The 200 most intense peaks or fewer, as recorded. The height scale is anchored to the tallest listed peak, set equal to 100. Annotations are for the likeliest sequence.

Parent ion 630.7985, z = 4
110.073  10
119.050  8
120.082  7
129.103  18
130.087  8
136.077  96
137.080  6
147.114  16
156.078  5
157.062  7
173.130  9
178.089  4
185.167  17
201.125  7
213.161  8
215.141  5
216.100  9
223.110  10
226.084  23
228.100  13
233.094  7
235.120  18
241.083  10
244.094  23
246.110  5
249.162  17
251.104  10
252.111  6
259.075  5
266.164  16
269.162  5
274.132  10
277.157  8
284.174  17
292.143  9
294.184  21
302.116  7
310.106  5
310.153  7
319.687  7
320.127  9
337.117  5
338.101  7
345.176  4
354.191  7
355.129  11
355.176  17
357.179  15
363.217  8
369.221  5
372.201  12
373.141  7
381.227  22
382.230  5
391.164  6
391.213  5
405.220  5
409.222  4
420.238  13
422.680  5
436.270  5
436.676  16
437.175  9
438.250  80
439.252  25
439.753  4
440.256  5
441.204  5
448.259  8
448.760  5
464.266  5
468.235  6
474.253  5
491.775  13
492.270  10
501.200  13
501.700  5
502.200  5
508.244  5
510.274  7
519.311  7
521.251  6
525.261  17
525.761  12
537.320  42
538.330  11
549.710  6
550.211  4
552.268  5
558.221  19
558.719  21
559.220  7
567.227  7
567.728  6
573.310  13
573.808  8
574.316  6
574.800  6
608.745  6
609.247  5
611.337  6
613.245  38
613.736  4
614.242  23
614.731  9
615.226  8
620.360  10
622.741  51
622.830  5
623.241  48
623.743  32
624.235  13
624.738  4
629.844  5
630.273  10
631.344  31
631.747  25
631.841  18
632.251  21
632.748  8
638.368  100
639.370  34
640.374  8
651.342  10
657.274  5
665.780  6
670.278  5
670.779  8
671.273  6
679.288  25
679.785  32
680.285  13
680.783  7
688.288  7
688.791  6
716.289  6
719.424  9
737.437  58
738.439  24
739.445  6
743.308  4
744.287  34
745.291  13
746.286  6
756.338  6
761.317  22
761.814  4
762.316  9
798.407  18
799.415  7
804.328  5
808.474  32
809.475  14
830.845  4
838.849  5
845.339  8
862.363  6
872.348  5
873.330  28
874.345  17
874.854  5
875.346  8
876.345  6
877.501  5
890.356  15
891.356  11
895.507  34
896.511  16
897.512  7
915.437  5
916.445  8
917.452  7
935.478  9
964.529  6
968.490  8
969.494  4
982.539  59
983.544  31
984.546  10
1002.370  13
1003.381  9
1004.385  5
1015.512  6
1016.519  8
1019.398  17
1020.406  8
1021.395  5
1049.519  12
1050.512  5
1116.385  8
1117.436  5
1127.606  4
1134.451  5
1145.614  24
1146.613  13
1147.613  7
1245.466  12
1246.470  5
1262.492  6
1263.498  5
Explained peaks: [(147.114, "y1"), (284.174, "y2"), (381.227, "y3"), (438.250, "y4"), (537.320, "y5"), (269.162, "y5++"), (638.368, "y6"), (319.687, "y6++"), (737.437, "y7"), (369.221, "y7++"), (808.474, "y8"), (895.507, "y9"), (448.259, "y9++"), (982.539, "y10"), (491.775, "y10++"), (1145.614, "y11"), (573.310, "y11++"), (420.238, "y12+++"), (761.317, "b6"), (890.356, "b7"), (1019.398, "b8"), (567.227, "b9++"), (1262.492, "b10"), (688.288, "b11++"), (129.103, "y1-H2O"), (130.087, "y1-NH3"), (266.164, "y2-H2O"), (363.217, "y3-H2O"), (620.360, "y6-H2O"), (719.424, "y7-H2O"), (877.501, "y9-H2O"), (964.529, "y10-H2O"), (1127.606, "y11-H2O"), (355.176, "b3-H2O"), (178.089, "b3-H2O++"), (613.245, "b5-NH3"), (743.308, "b6-H2O"), (744.287, "b6-NH3"), (872.348, "b7-H2O"), (873.330, "b7-NH3"), (436.676, "b7-H2O++"), (1002.370, "b8-NH3"), (501.200, "b8-H2O++"), (558.221, "b9-H2O++"), (558.719, "b9-NH3++"), (1245.466, "b10-NH3"), (622.741, "b10-H2O++"), (679.288, "b11-H2O++"), (679.785, "b11-NH3++"), (804.328, "b13-H2O++"), (862.363, "a7"), (173.130, "int(VT-CO)"), (201.125, "int(VT)"), (216.100, "int(EN-CO)"), (223.110, "int(YS-CO)"), (226.084, "int(EN-H2O)"), (228.100, "int(SSA-H2O)"), (233.094, "int(YS-H2O)"), (235.120, "int(PH)"), (244.094, "int(EN)"), (246.110, "int(SSA)"), (249.162, "int(LY-CO)"), (251.104, "int(YS)"), (277.157, "int(LY)"), (292.143, "int(GPH)"), (355.129, "int(EEN-H2O)"), (357.179, "int(NEL)"), (373.141, "int(EEN)"), (391.213, "int(VGPH)"), (110.073, "imm H"), (136.077, "imm Y"), (137.080, "imm Y 13C"), (382.230, "y3 13C"), (437.175, "b7-H2O++ 13C"), (439.252, "y4 13C"), (440.256, "y4 13C2"), (448.760, "y9++ 13C"), (501.700, "b8-H2O++ 13C"), (502.200, "b8-H2O++ 13C2"), (559.220, "b9-NH3++ 13C"), (567.728, "b9++ 13C"), (573.808, "y11++ 13C"), (623.241, "b10-H2O++ 13C"), (623.743, "b10-H2O++ 13C2"), (639.370, "y6 13C"), (640.374, "y6 13C2"), (680.285, "b11-NH3++ 13C"), (680.783, "b11-NH3++ 13C2"), (688.791, "b11++ 13C"), (738.439, "y7 13C"), (739.445, "y7 13C2"), (745.291, "b6-NH3 13C"), (762.316, "b6 13C"), (809.475, "y8 13C"), (891.356, "b7 13C"), (896.511, "y9 13C"), (897.512, "y9 13C2"), (983.544, "y10 13C"), (984.546, "y10 13C2"), (1003.381, "b8-NH3 13C"), (1004.385, "b8-NH3 13C2"), (1020.406, "b8 13C"), (1146.613, "y11 13C"), (1147.613, "y11 13C2"), (1246.470, "b10-NH3 13C"), (1263.498, "b10 13C")]
Best candidate: Q[Deamidated]SRPC[Carbamidomethyl]MEENELYSSAVTVGPHK
Estimated confidence: 0.95
Theoretical neutral mass: 2519.1421 Da
Precursor error: +9.0 ppm
Share of listed intensity explained: 70%
Bonds covered: 16 of 21
Protein: Docking protein 2 (DOK2, O60496)
Taxon: Homo sapiens
Observed mass: 2519.165 Da
Stretches of unproven order: Q1-M6

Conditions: The origin of the sample is Homo sapiens. The digesting enzyme was trypsin. Ion dissociation was performed by HCD.